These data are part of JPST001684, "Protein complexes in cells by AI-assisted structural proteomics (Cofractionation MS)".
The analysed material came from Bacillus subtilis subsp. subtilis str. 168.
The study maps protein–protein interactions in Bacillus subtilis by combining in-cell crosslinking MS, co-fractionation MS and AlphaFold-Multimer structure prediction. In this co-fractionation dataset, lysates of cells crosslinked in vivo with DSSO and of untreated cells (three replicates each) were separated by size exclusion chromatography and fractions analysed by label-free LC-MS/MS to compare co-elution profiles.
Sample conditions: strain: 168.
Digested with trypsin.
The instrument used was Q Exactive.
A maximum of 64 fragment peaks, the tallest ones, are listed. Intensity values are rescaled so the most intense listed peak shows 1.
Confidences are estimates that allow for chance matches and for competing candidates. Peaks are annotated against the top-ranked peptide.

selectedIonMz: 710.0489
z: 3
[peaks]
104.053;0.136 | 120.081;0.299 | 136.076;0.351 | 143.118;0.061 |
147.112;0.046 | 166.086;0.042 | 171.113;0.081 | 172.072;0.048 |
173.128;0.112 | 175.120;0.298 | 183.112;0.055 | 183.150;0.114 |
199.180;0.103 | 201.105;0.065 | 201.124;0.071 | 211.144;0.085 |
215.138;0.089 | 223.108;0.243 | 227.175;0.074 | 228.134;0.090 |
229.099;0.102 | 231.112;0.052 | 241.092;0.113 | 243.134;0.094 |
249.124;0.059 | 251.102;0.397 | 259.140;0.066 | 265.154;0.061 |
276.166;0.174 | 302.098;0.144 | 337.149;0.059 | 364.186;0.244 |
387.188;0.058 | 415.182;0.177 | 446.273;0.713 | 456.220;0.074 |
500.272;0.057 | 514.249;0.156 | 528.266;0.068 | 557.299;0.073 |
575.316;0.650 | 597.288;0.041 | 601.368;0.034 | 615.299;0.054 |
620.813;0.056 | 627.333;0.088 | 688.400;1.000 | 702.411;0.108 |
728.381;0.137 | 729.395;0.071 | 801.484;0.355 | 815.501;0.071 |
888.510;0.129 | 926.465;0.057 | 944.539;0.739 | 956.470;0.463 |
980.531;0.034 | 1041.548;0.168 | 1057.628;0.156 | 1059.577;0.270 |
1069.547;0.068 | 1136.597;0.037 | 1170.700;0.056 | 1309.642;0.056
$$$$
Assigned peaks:
175.120	y1 +R
276.166	y2 +T
446.273	y4 +GI
575.316	y5 +E
688.400	y6 +L
801.484	y7 +I
888.510	y8 +S
1059.577	y10 +NG
415.182	b4
528.266	b5 +I
627.333	b6 +V
728.381	b7 +T
956.470	b9 +PM
1069.547	b10 +L
259.140	y2-NH3
557.299	y5-H2O
1309.642	b13-H2O
201.124	a2
387.188	a4
500.272	a5
143.118	int. GI-CO
171.113	int. GI
172.072	int. NG
199.180	int. IL-CO
201.105	int. PM-CO
215.138	int. IT
227.175	int. IL
228.134	int. LN
229.099	int. PM
243.134	int. EI
302.098	int. N[+0.9840]GE
104.053	imm M
Potential peptides:
- IN[+0.9840]GEIVTPMLNGSILEGITR (prob. 80%)
- none of these (prob. 20%)
Observed mass: 2127.125 Da